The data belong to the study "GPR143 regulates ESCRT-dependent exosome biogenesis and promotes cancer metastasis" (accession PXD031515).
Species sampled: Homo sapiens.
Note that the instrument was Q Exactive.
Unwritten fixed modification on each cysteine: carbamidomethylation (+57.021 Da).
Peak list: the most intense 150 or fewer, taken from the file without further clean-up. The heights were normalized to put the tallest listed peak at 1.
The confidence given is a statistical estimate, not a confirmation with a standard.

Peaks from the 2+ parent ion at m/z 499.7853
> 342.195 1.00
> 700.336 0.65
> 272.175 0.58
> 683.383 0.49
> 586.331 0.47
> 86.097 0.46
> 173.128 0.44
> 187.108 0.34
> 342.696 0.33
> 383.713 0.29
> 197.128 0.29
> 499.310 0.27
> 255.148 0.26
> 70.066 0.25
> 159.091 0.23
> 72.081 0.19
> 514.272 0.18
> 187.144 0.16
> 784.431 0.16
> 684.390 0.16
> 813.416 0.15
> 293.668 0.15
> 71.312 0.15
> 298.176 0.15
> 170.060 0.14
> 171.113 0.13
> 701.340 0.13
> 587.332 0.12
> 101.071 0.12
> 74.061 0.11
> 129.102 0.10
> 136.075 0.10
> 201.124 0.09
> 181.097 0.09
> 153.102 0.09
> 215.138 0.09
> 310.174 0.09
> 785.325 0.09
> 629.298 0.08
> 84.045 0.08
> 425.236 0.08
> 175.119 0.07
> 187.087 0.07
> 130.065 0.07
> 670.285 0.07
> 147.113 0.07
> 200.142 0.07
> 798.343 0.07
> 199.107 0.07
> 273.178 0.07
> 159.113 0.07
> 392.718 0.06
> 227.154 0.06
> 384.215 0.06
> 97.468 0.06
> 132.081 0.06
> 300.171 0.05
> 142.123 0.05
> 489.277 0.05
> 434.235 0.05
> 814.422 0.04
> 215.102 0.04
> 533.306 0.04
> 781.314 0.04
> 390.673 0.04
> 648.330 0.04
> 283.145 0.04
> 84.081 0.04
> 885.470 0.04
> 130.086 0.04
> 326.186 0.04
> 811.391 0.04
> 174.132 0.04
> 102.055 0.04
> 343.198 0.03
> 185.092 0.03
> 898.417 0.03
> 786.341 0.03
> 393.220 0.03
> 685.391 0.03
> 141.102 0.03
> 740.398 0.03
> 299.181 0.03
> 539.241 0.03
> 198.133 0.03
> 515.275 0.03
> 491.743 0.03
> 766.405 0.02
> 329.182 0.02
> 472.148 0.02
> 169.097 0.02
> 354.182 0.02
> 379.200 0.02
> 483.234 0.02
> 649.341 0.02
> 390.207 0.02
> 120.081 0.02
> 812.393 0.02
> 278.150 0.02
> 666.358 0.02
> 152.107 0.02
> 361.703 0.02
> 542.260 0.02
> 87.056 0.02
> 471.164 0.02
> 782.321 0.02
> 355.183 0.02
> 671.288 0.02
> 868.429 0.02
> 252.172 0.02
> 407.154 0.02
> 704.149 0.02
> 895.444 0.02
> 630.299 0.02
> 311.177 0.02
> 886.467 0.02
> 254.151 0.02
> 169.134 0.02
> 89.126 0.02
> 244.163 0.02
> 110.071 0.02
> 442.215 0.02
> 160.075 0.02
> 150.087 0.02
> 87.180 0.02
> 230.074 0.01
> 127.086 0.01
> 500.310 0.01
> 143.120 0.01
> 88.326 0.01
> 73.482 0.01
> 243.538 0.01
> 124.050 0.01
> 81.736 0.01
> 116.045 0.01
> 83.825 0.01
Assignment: unidentified
Neutral mass: 997.556 Da